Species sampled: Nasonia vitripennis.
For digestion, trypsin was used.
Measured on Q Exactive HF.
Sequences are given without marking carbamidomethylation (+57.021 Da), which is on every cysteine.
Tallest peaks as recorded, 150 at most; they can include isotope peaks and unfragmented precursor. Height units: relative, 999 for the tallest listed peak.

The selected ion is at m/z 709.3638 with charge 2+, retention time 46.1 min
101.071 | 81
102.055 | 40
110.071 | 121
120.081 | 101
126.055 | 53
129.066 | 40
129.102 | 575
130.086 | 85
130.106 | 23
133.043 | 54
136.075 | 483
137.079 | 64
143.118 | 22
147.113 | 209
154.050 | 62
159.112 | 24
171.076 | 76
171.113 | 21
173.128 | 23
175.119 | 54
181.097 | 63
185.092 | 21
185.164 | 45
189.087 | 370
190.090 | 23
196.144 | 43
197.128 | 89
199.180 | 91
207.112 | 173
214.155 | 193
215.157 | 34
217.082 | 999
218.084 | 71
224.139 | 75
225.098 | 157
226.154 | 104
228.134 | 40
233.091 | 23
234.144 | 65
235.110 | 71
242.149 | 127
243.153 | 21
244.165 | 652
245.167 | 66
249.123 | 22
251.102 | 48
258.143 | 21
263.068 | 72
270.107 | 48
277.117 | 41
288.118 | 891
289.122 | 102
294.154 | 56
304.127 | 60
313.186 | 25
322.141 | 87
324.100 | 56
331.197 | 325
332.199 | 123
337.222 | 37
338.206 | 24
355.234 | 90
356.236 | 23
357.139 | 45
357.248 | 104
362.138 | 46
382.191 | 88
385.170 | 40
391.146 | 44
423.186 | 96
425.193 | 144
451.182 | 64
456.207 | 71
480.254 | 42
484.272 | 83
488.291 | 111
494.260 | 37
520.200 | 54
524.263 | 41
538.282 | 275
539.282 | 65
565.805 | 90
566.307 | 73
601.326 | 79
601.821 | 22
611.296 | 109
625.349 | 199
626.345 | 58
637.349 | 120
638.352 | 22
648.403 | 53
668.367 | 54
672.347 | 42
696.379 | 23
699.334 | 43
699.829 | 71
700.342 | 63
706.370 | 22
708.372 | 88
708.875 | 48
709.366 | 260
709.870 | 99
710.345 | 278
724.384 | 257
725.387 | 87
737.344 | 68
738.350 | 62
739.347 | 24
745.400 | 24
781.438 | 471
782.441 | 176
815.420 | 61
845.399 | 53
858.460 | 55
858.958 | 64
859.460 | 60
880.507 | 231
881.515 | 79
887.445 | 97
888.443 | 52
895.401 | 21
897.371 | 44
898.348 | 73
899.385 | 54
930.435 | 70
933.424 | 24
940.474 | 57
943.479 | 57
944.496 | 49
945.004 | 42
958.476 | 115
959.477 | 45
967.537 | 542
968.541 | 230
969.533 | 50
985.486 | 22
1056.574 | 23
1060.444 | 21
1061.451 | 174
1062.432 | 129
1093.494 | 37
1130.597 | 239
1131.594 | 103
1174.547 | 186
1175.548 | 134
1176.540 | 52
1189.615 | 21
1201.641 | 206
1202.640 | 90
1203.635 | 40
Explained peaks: 147.113 y1 | 244.165 y2 | 357.248 y3 | 488.291 y4 | 625.349 y5 | 781.438 y7 | 880.507 y8 | 967.537 y9 | 484.272 y9 2+ | 1130.597 y10 | 565.805 y10 2+ | 1201.641 y11 | 601.326 y11 2+ | 217.082 b2 | 288.118 b3 | 451.182 b4 | 930.435 b9 | 1174.547 b11 | 129.102 y1-H2O | 130.086 y1-NH3 | 226.154 y2-H2O | 270.107 b3-H2O | 520.200 b5-H2O | 189.087 a2 | 423.186 a4 | 233.091 internal YS-H2O | 251.102 internal YS | 294.154 internal GVH | 304.127 internal AYS-H2O | 322.141 internal AYS | 382.191 internal HML | 425.193 internal GVHM | 102.055 E immonium | 110.071 H immonium | 136.075 Y immonium | 130.106 y1-H2O iso1 | 137.079 Y immonium iso1 | 190.090 a2 iso1 | 218.084 b2 iso1 | 245.167 y2 iso1 | 289.122 b3 iso1 | 566.307 y10 2+ iso1 | 782.441 y7 iso1 | 881.515 y8 iso1 | 968.541 y9 iso1 | 1131.594 y10 iso1 | 1175.548 b11 iso1 | 1202.640 y11 iso1 | 1203.635 y11 iso2
Peptide: SEAYSVGVHMLPK (confidence 99%)
Modified residues: none
Matched intensity: 57%
Bond coverage: 10 of 12
From protein: Adenosylhomocysteinase (A0A7M6UV94)
Position in protein: 377-389
Neutral mass: 1416.713 Da
Likely also present: QLIYCGDAYPSK, charge 2, m/z 707.84; its peaks: 234.144 y2 | 242.149 b2 | 331.197 y3 | 355.234 b3 | 494.260 y4 | 737.344 y7 | 897.371 y8 | 1060.444 y9